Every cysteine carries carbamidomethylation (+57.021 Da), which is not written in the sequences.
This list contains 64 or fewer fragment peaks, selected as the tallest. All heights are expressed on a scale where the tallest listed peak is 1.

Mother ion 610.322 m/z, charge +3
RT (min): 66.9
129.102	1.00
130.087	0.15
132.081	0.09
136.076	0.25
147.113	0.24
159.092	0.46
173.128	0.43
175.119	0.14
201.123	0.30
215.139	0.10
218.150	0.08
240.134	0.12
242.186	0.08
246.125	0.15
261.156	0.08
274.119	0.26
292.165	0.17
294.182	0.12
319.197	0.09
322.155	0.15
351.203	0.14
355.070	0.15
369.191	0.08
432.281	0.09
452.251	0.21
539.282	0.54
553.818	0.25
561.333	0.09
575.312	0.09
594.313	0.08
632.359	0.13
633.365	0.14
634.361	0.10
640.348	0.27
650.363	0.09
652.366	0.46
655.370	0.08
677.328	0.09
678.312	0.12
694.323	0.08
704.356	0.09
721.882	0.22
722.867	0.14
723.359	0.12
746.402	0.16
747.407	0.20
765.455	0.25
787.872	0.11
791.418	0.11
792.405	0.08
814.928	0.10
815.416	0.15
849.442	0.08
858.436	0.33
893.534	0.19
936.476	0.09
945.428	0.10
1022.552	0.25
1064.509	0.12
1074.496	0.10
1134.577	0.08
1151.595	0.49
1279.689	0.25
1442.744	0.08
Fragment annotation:
147.113: y1 +K
294.182: y2 +F
351.203: y3 +G
452.251: y4 +T
539.282: y5 +S
652.366: y6 +L
765.455: y7 +L
1022.552: y9 +EQ
1151.595: y10 +E
1279.689: y11 +K
640.348: y11++
1442.744: y12 +Y
721.882: y12++
858.436: y14++ +SW
201.123: b2 +IS
1064.509: b8
129.102: y1-H2O
130.087: y1-NH3
634.361: y6-H2O
1134.577: y10-NH3
369.191: b3-H2O
173.128: a2
246.125: internal-SW-CO
274.119: internal-SW
292.165: internal-YK
136.076: immonium Y
159.092: immonium W
Top candidate: ISWYKEEQLLSTGFK
Est. probability: 99%
Could also be: -
Modified residues: none
Cleavages seen: 13 of 14
Taxon: Mus musculus

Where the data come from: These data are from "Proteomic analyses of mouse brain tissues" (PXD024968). The analysed material came from Mus musculus. The digest was prepared with trypsin. The spectra come from Q Exactive HF, and fragmentation was by HCD.